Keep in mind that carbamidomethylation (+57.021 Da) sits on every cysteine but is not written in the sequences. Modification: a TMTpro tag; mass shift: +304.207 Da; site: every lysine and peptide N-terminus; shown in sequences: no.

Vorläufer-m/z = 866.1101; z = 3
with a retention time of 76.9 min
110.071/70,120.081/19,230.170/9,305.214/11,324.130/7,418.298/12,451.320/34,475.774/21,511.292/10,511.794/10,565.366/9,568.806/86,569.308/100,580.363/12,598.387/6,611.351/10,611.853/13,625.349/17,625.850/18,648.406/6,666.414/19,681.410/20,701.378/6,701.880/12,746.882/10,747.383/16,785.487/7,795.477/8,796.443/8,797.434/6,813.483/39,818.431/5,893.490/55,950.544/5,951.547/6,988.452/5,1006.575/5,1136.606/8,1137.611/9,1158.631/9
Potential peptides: {"LFTFHADICT(ph)LPDTEK": "strong, 90%"}
Mods: phosphorylation on T10
Calculated mass: 2595.2941 Da
Error: +5.5 ppm
Bonds covered: 14 of 15
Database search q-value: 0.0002
Organism: Bos taurus
Measured neutral mass: 2595.308 Da
What each peak is: 110.071 -> imm H, 120.081 -> imm F, 305.214 -> tag ion, 324.130 -> internal-HAD, 418.298 -> b1, 451.320 -> y1, 475.774 -> b5^2, 511.292 -> b6^2, 511.794 -> b6^2 M+1, 565.366 -> b2, 568.806 -> b7^2, 569.308 -> b7^2 M+1, 580.363 -> y2, 625.349 -> b8^2, 625.850 -> b8^2 M+1, 648.406 -> b3-H2O, 666.414 -> b3, 681.410 -> y3, 746.882 -> b10-H3PO4^2, 747.383 -> b10-H3PO4^2 M+1, 785.487 -> a4, 795.477 -> b4-H2O, 796.443 -> y4, 813.483 -> b4, 893.490 -> y5, 950.544 -> b5, 951.547 -> b5 M+1, 1006.575 -> y6, 1136.606 -> b7, 1137.611 -> b7 M+1

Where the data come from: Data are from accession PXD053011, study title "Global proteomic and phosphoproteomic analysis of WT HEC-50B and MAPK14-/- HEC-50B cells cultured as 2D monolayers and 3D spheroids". Species sampled: Homo sapiens. The sample: strain: HEC-50B; material: cells; time: 12 days culture; extract: phosphopeptides (Fe-NTA enrichment); mixed conditions: wild type and MAPK14 knockout, 2D monolayer and 3D spheroid; fraction: 1. The protease here was trypsin. The measurements used Orbitrap Exploris 480 as the mass spectrometer and HCD for fragmentation.